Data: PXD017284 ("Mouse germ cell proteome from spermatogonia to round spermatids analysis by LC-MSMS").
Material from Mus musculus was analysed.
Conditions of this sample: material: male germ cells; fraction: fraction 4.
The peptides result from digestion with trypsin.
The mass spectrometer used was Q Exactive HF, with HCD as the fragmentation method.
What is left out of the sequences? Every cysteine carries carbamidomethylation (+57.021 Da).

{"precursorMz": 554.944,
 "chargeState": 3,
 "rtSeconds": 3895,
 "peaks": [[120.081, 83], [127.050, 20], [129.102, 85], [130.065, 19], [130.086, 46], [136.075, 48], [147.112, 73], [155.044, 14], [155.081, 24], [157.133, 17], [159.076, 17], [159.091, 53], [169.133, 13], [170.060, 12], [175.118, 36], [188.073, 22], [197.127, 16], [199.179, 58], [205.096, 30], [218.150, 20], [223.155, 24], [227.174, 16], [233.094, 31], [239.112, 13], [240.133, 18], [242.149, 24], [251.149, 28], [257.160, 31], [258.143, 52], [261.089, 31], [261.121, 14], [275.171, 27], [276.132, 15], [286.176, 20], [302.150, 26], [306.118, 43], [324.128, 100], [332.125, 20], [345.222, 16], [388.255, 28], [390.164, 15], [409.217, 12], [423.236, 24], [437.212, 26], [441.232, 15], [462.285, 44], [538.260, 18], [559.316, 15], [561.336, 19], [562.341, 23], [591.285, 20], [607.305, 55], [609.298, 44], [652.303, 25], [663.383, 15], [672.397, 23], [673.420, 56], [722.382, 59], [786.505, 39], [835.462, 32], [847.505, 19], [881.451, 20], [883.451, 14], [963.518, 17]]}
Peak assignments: y1-H2O 129.10, y1 147.11, y5 607.31, imm W 159.09, imm Y 136.08, y1-NH3 130.09, y2 218.15, y7 883.45, b2-NH3 155.04
Hits: {"GNWATHIYIPYEAK": "probable, 90%"}
Modified residues: none; Theoretical neutral mass: 1661.8202 Da; Explained intensity: 21%; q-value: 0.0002; Protein match: U6 snRNA phosphodiesterase 1 (Usb1, Q91W78); Position in protein: 81-94; Precursor neutral mass: 1661.810 Da; Order not fixed by the main ion series: G1-I7, Y8-I9, P10-E12